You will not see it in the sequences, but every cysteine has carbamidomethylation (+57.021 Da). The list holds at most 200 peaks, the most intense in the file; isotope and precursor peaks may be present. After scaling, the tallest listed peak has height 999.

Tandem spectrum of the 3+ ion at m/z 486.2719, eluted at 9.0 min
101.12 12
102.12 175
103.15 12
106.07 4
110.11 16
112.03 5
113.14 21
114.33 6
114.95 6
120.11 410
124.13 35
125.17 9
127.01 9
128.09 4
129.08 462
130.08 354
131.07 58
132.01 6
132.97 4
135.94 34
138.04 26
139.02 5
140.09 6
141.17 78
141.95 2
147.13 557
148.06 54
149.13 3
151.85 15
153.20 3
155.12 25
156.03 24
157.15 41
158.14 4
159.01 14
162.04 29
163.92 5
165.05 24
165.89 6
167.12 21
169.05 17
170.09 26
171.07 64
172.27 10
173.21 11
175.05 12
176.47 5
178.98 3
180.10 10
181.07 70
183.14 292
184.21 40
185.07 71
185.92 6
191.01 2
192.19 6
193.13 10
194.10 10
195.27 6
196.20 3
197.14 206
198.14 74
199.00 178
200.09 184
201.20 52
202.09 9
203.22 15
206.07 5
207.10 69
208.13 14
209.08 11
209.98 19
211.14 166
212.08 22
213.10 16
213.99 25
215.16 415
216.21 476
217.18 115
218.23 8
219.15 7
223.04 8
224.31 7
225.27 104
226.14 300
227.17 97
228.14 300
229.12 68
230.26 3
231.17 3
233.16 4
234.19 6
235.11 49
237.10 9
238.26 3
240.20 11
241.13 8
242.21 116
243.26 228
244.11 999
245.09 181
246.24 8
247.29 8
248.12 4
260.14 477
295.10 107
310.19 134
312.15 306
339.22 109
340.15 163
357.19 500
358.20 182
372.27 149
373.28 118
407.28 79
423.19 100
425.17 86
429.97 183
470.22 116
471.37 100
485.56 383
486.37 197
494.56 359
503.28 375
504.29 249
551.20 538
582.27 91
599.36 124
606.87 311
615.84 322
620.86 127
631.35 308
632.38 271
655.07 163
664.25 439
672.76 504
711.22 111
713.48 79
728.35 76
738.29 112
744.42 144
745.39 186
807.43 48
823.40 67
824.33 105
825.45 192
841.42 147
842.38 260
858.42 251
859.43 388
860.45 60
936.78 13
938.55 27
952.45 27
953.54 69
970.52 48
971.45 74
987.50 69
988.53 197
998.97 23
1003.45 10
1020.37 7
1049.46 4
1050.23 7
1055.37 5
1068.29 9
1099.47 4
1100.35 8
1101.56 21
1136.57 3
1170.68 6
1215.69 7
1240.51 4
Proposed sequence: INEIENLKNELK
Match confidence: almost certain
Mods: none
Theoretical neutral mass: 1455.7933 Da
Mass error: +0.4 ppm
Neutral mass: 1455.794 Da
Order not shown by the fragments: N9-E10
Peak labels: 147.13: y1, 551.20: y9²⁺, 672.76: y11²⁺, 357.19: b3 or b6²⁺, 260.14: y2, 129.08: y1-H2O, 503.28: y4, 494.56: y8²⁺, 615.84: y10²⁺, 631.35: y5, 228.14: b2, 858.42: y7, 200.09: a2, 429.97: y7²⁺, 211.14: b2-NH3, 340.15: b3-NH3, 744.42: y6, 599.36: b5 or b10²⁺, 242.21: y2-H2O, 470.22: b4, 339.22: b3-H2O, 582.27: b5-NH3, 713.48: b6, 987.50: y8, 970.52: y8-NH3

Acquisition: The proteins had been digested by trypsin. Source instrument: Orbitrap Fusion Lumos. Fragment masses are of low resolution, good to about 0.5 m/z.